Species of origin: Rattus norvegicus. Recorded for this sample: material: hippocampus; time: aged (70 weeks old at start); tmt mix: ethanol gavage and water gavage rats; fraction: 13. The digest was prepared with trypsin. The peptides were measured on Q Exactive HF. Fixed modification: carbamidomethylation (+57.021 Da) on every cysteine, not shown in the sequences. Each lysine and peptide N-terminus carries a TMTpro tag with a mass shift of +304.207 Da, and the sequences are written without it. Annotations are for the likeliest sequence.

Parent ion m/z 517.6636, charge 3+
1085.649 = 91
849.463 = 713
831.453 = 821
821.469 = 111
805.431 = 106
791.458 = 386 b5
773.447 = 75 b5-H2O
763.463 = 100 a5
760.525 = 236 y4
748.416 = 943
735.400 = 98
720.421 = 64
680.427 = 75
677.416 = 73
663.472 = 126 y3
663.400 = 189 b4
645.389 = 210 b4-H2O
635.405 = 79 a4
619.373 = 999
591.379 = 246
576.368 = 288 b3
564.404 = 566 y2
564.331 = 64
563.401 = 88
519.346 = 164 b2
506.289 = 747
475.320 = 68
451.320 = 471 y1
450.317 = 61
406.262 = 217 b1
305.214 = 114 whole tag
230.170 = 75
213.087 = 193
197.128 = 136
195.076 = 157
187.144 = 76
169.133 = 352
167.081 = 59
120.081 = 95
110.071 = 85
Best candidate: TLGSQPVLK (secure)
Modified residues: only the fixed ones
Elemental formula: C58[13C]14H125N13[15N]4O19
Calculated monoisotopic mass: 1549.9689 Da
Error: +0.1 ppm
Intensity explained: 33%
Bonds covered: 8 of 8
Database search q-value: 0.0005
Protein's organism: Rattus norvegicus
Measured neutral mass: 1549.969 Da
Stretches of unproven order: none